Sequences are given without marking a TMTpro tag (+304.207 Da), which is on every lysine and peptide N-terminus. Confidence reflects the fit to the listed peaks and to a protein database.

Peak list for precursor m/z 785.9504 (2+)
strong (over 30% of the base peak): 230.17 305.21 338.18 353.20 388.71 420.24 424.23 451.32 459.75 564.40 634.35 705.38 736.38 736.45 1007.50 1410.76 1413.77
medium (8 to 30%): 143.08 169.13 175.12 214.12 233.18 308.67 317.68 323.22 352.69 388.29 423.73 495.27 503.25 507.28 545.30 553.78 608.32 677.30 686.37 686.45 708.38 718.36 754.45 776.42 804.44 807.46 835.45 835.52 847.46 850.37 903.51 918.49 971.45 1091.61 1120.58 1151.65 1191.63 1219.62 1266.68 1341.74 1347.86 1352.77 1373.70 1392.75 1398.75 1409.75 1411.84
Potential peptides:
1. DSTQVGDLK 99%
Modifications: only the fixed ones
Chemical formula: C55[13C]14H117N13[15N]4O23
Calculated mass: 1569.8859 Da
Intensity explained: 32%
Bond coverage: 7 of 8
Taxon: Mus musculus
Residues whose order the peaks leave open: G6-D7
Peak labels: y2 at 564.40, y1 at 451.32, b7 at 1007.50, b4 at 736.38, b1 at 420.24, y4 at 736.45, intact tag at 305.21, y8 at 1151.65, b5 at 835.45, y5 at 835.52, b8 at 1120.58, b3 at 608.32, b2 at 507.28, b4-H2O at 718.36, a4 at 708.38, a5 at 807.46

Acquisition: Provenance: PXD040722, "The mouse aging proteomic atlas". Source organism: Mus musculus. The sample: strain: C57BL/6J; genotype: wild type; mixed in run: ages 6, 15, 24 and 30 months. The proteins had been digested by trypsin. Run on Orbitrap Fusion Lumos.